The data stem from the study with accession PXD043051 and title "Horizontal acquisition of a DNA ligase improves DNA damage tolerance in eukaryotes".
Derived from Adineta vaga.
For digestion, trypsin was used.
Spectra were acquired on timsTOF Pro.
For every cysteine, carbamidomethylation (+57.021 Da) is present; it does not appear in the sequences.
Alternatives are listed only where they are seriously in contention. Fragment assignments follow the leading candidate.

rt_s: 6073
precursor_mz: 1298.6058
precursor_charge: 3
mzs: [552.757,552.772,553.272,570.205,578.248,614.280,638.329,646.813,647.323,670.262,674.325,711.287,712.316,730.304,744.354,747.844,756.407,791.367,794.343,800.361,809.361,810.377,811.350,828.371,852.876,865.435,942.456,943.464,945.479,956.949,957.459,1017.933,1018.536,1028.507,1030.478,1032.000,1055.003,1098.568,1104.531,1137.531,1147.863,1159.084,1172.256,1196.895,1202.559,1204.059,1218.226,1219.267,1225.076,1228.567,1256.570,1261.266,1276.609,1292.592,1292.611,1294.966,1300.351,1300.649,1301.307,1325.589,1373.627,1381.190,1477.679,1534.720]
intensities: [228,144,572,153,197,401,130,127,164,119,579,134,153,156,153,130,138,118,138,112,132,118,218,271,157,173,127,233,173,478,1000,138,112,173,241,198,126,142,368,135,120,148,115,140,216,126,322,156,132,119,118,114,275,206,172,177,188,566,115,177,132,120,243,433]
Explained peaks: y9 at 1104.531, y9^2 at 552.772, y11^2 +GW at 674.325, y12^2 +F at 747.844, y13^2 +S at 791.367, y16^2 +PFS at 956.949, y17^2 +F at 1030.478, y21^2 at 1202.559, y31^3 at 1218.226, b5 at 614.280, b7 +DV at 828.371, y12-17 at 1477.679, b6-18 at 711.287, b7-18 at 810.377, b7-17 at 811.350, b11-18 at 1325.589, p-18^3 at 1292.611, y16^2 isotope at 957.459
Assignment: LQQDEDVLDTWFSSGLFPFSSFGWPMETDDLKR (confidence 90%)
Theoretical neutral mass: 3892.7931 Da
Cleavages seen: 10 of 32
Precursor neutral mass: 3892.796 Da
Residues the ladder does not order: L1-Q2, Q3-E5, D6-V7, L8-F12, S13-L16, P18-S20, G23-W24, P25-R33